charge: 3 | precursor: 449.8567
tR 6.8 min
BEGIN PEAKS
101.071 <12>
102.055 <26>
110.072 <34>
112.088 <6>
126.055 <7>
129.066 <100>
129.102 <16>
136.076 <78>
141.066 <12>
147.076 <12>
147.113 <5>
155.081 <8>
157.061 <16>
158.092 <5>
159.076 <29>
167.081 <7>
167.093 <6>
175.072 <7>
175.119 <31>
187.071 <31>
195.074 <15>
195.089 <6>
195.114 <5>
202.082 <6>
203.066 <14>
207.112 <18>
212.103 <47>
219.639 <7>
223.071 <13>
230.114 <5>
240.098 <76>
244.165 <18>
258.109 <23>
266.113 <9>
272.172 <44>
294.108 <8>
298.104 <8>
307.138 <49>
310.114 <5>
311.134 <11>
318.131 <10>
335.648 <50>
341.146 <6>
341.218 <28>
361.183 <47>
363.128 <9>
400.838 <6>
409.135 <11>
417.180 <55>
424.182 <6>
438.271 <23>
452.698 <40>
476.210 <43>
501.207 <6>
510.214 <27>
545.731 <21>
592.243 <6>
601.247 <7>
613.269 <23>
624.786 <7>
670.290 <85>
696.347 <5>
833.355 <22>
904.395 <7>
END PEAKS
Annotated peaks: 175.119 -> y1+ | 361.183 -> y3+ | 476.210 -> y4+ | 613.269 -> y5+ | 307.138 -> y5++ | 670.290 -> y6+ | 335.648 -> y6++ | 833.355 -> y7+ | 417.180 -> y7++ | 904.395 -> y8+ | 452.698 -> y8++ | 510.214 -> y9++ | 545.731 -> y10++ | 258.109 -> b2+ | 158.092 -> y1-NH3+ | 501.207 -> y9-H2O++ | 601.247 -> y11-NH3++ | 240.098 -> b2-H2O+ | 311.134 -> b3-H2O+ | 102.055 -> a1+ | 230.114 -> a2+ | 159.076 -> int. AD-CO | 167.093 -> int. GH-CO | 187.071 -> int. AD | 195.089 -> int. GH | 310.114 -> int. GHD | 101.071 -> Imm-Q | 110.072 -> Imm-H | 112.088 -> Imm-R-NH3 | 136.076 -> Imm-Y
Likeliest peptide: EQADAYGHDGER
Certainty: 0.99
Calculated mass: 1346.5487 Da; Matched intensity: 63%; Bonds covered: 9 of 11; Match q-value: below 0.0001; Protein: Metal-dependent carboxypeptidase (MXAN_5988, Q1CZQ0); Measured neutral mass: 1346.548 Da; Stretches of unproven order: E1-Q2, G10-E11

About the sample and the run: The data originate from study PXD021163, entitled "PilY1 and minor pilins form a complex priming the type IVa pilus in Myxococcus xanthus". The sample is from Myxococcus xanthus DK 1622. Conditions of this sample: strain: DK1622 derivative. The proteins underwent trypsin digestion. The measurements were made on Q Exactive.